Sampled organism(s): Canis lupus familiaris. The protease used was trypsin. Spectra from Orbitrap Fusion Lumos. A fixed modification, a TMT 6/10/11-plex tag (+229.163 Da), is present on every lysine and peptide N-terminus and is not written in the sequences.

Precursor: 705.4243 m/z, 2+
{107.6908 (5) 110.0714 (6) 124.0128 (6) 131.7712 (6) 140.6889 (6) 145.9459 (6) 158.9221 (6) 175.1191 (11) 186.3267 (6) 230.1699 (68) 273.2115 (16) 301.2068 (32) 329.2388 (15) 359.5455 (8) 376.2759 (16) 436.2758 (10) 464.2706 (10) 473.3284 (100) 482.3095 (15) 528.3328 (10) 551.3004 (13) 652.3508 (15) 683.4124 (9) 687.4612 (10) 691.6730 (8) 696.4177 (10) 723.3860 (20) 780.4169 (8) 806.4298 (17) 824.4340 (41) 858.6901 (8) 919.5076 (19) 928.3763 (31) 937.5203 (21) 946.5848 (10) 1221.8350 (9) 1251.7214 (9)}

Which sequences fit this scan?
AYSTATIPK
Confidence in the match: very strong

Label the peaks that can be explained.
230.1699 → cleaved tag
273.2115 → a1
301.2068 → b1
376.2759 → y1
436.2758 → a2
464.2706 → b2
473.3284 → y2
551.3004 → b3
652.3508 → b4
687.4612 → y4
696.4177 → p-H2O^2
723.3860 → b5
806.4298 → b6-H2O
824.4340 → b6
919.5076 → b7-H2O
937.5203 → b7
946.5848 → y7

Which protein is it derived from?
KIAA1217 (KIAA1217, A0A8P0S9T5), residues 594 to 602.

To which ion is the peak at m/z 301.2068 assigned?
Peak m/z 301.2068 -> b1: the first residue (A), charge 1+.

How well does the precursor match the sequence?
The expected m/z is 705.4239, making the error +0.6 ppm.